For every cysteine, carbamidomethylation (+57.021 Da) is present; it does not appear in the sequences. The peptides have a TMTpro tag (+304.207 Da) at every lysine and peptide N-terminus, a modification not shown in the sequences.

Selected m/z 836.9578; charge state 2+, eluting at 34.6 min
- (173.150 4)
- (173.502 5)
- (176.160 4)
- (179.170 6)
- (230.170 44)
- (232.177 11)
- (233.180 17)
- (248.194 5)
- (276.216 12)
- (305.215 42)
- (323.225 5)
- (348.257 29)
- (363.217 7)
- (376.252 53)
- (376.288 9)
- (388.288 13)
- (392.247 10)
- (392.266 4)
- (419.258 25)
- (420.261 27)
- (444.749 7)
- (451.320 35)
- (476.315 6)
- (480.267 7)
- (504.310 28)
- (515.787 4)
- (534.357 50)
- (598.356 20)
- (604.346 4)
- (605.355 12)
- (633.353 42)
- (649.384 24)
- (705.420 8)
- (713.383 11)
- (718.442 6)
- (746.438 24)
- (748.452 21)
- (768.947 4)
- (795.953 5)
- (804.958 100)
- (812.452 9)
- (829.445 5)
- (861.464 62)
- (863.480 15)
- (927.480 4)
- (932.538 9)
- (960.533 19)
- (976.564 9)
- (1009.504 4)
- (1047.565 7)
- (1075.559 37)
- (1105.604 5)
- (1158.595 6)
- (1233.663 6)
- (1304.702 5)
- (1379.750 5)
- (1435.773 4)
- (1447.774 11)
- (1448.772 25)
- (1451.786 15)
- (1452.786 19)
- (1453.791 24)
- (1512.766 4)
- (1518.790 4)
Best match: AQELDVDM(ox)K
Reliability: 0.99
Elemental formula: C59[13C]14H123N13[15N]4O24S; Calculated monoisotopic mass: 1671.8999 Da; Mass error: +0.7 ppm; Cleavages seen: 8 of 8; From protein: NADH dehydrogenase [ubiquinone] iron-sulfur protein 8, mitochondrial (Ndufs8, A0A8I6AL00); Protein positions: 70-78; Protein's organism: Rattus norvegicus; Neutral mass: 1671.901 Da; Stretches of unproven order: none
Peak identities: 305.215 -> intact tag; 348.257 -> a1+; 376.252 -> b1+; 451.320 -> y1+; 476.315 -> a2+; 504.310 -> b2+; 534.357 -> y2-CH4SO+; 598.356 -> y2+; 605.355 -> a3+; 633.353 -> b3+; 649.384 -> y3-CH4SO+; 713.383 -> y3+; 718.442 -> a4+; 746.438 -> b4+; 748.452 -> y4-CH4SO+; 804.958 -> precursor-CH4SO++; 812.452 -> y4+; 861.464 -> b5+; 863.480 -> y5-CH4SO+; 927.480 -> y5+; 932.538 -> a6+; 960.533 -> b6+; 976.564 -> y6-CH4SO+; 1047.565 -> a7+; 1075.559 -> b7+; 1105.604 -> y7-CH4SO+; 1158.595 -> b8-CH4SO+; 1233.663 -> y8-CH4SO+

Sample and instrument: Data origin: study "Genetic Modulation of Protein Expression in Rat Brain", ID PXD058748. Origin (species): Rattus norvegicus. The sample: material: whole brain. Protease used: trypsin. Precursors were fragmented using HCD; instrument: Orbitrap Fusion.